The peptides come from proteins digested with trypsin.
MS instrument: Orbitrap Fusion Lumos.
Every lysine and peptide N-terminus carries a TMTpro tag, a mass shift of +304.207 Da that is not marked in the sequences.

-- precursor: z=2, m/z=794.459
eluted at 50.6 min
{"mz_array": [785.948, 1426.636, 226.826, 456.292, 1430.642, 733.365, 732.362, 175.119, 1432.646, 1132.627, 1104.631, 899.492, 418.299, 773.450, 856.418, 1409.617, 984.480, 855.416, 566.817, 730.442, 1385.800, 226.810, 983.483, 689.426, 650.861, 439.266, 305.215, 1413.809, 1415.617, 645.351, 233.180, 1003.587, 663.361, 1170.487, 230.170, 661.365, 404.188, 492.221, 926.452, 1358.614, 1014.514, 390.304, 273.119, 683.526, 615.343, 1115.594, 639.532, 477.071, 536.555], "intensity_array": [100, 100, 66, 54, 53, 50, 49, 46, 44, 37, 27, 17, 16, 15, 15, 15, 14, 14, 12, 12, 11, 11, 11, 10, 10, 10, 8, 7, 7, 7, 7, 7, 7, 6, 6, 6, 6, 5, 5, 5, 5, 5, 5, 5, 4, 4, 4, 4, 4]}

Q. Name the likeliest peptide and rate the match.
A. IRDSINEPALR (prob. 0.99)

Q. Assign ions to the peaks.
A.
y1+ 175.119
whole tag 305.215
a1+ 390.304
b1+ 418.299
y4-NH3+ 439.266
y4+ 456.292
b7++ 566.817
b8++ 615.343
b9++ 650.861
b3+ 689.426
prec-NH3++ 785.948
y8+ 899.492
b6+ 1003.587
y9+ 1014.514
a7+ 1104.631
b7-NH3+ 1115.594
b7+ 1132.627
a10+ 1385.800
b10+ 1413.809